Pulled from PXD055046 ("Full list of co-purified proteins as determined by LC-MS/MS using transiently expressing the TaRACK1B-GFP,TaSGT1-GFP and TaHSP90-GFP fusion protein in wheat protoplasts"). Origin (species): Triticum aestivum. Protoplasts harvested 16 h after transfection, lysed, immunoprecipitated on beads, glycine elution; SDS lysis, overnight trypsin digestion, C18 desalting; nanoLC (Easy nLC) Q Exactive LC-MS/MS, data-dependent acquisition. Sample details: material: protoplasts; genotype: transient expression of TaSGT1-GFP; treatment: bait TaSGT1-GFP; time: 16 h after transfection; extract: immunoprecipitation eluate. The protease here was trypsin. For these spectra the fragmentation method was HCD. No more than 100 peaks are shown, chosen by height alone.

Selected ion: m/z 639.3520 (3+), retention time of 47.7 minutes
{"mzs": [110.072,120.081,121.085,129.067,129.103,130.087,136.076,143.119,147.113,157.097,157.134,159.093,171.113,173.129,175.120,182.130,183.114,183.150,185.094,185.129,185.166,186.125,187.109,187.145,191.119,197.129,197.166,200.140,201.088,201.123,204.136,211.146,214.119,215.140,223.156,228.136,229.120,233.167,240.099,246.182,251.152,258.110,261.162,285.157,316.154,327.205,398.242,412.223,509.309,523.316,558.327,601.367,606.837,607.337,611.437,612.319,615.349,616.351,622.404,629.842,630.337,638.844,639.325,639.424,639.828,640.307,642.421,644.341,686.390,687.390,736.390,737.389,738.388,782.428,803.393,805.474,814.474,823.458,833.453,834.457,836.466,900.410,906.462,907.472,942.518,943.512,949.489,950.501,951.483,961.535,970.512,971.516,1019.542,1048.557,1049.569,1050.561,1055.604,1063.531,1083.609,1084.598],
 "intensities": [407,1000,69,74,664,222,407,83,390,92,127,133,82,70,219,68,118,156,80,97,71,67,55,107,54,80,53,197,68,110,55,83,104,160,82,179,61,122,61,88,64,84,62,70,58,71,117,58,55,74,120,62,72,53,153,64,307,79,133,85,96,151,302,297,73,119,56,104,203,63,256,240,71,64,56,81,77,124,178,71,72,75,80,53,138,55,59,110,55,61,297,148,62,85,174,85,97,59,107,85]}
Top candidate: SPNRPIASFIFAGPTGVGK - 0.99
Theoretical neutral mass: 1915.0316 Da | Order not shown by the fragments: S1-P2, N3-S8, P14-V17
Annotated peaks: [(120.08, "imm. F"), (129.10, "y1-H2O"), (147.11, "y1"), (615.35, "y7"), (970.51, "b9"), (130.09, "y1-NH3"), (686.39, "y8"), (833.45, "y9"), (971.52, "b9 iso1"), (942.52, "a9"), (823.46, "b8"), (558.33, "y6"), (1083.61, "b10"), (214.12, "GVG internal"), (1055.60, "a10"), (157.10, "a2"), (185.09, "b2"), (616.35, "y7 iso1"), (606.84, "b11-H2O++"), (834.46, "y9 iso1"), (121.09, "imm. F iso1"), (186.13, "y2-H2O"), (687.39, "y8 iso1"), (412.22, "b8++"), (204.14, "y2"), (187.11, "y2-NH3"), (607.34, "b11-H2O++ iso1")]